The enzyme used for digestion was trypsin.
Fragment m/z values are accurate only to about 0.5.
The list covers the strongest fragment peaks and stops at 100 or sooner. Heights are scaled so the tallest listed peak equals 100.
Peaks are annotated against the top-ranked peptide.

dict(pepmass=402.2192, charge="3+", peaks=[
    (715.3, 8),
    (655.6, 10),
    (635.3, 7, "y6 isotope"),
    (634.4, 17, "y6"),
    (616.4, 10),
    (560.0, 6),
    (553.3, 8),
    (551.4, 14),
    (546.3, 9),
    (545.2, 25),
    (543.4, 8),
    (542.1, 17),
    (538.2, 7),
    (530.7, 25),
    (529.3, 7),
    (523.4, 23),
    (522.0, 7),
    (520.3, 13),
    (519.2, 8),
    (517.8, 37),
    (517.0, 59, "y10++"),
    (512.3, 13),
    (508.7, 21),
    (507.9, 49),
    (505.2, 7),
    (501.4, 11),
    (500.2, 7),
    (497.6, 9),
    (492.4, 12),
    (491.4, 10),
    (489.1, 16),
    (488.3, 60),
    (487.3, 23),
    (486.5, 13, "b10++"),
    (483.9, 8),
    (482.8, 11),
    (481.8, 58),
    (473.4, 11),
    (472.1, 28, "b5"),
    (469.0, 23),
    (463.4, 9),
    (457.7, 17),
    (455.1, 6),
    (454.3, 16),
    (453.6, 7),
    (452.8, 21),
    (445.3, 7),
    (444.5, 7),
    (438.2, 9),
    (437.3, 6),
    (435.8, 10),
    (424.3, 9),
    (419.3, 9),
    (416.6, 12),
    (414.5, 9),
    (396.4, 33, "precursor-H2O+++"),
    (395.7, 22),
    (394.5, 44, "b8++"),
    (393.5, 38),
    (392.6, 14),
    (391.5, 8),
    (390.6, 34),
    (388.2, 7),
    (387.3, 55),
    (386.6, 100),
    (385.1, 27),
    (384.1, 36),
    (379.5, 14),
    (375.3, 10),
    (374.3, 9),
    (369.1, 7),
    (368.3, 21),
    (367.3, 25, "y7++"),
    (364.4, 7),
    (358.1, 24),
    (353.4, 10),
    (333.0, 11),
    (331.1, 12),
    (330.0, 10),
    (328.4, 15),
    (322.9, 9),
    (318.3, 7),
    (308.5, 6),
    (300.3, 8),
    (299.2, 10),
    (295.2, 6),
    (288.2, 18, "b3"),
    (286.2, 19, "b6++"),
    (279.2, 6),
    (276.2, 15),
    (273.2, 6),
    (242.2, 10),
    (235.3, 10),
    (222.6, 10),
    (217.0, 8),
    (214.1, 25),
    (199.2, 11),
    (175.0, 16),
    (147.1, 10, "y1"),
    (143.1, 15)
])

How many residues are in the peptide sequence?
Its length is 12 residues.

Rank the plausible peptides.
- TADAIVDTALSK: 95%